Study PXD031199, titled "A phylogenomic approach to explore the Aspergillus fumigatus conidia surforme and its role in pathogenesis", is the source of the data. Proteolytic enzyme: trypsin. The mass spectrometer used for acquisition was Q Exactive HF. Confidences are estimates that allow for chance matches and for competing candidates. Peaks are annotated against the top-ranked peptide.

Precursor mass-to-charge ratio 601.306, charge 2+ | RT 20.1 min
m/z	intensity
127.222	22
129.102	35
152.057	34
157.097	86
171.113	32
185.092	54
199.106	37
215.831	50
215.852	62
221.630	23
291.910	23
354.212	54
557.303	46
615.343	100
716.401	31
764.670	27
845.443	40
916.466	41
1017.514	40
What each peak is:
- 615.343: y6
- 716.401: y7 +T
- 845.443: y8 +E
- 916.466: y9 +A
- 1017.514: y10 +T
- 185.092: b2 +SP
- 129.102: y1-H2O
- 157.097: a2
- 171.113: internal-PT-CO
- 199.106: internal-PT
- 354.212: internal-PAGK
Ranking:
* SPTAETPAGKDK (0.90)
PTMs: none; Theoretical neutral mass: 1200.5986 Da; Intensity explained: 66%; Cleavages seen: 5 of 11; Observed mass: 1200.597 Da; Cleavage: one end was not made by the enzyme